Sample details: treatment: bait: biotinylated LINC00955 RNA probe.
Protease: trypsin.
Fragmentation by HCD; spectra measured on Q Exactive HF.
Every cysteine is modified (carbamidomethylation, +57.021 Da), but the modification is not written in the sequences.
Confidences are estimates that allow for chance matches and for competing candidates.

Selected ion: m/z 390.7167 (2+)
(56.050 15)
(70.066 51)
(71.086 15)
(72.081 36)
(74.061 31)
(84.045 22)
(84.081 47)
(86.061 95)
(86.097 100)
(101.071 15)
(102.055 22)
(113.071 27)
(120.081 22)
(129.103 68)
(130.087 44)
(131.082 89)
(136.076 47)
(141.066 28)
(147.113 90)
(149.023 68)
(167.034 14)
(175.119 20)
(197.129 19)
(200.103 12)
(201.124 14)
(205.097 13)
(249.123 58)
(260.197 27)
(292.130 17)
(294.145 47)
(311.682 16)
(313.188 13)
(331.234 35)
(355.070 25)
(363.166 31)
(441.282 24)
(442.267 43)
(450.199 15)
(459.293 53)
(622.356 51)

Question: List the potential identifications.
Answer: QYASALK (0.95)

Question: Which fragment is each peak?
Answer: y1 +K at 147.113; y2 +L at 260.197; y3 +A at 331.234; b2 +QY at 292.130; b3 +A at 363.166; b4 +S at 450.199; y1-H2O at 129.103; y1-NH3 at 130.087; y4-NH3^2 at 201.124; a1 at 101.071; imm Q-NH3 at 84.045; imm K-NH3 at 84.081; imm L/I at 86.097; imm Y at 136.076